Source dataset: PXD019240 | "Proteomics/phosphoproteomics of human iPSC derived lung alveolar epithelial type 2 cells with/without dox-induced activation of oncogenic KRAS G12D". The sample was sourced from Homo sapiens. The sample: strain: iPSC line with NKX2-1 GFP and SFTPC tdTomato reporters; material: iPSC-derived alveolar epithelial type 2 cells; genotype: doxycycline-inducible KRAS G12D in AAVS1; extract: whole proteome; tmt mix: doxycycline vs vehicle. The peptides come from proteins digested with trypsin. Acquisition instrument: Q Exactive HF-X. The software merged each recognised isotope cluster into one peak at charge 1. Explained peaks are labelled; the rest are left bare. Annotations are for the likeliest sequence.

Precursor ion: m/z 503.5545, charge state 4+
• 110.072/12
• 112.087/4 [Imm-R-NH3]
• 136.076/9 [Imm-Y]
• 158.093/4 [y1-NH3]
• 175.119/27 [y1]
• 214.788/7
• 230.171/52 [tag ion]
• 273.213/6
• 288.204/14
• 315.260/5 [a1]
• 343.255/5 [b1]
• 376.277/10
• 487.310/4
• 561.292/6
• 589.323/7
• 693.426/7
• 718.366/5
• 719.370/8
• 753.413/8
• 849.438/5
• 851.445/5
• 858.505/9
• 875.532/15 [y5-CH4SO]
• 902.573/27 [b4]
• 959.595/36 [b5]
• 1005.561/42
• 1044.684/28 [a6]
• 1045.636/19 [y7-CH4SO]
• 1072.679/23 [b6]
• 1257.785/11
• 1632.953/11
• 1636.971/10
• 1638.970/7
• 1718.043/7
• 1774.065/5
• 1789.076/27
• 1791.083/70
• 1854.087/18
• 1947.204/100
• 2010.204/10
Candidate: (tmt)-LK(tmt)SDGIPM(ox)YK(tmt)R (99%)
Modifications: a TMT 6/10/11-plex tag on the N-terminus, a TMT 6/10/11-plex tag on K2, oxidation on M8 and a TMT 6/10/11-plex tag on K10
Error: -0.8 ppm
Backbone bonds with an ion: 5 of 10
Observed mass: 2010.189 Da
Stretches of unproven order: K2-D4, P7-K10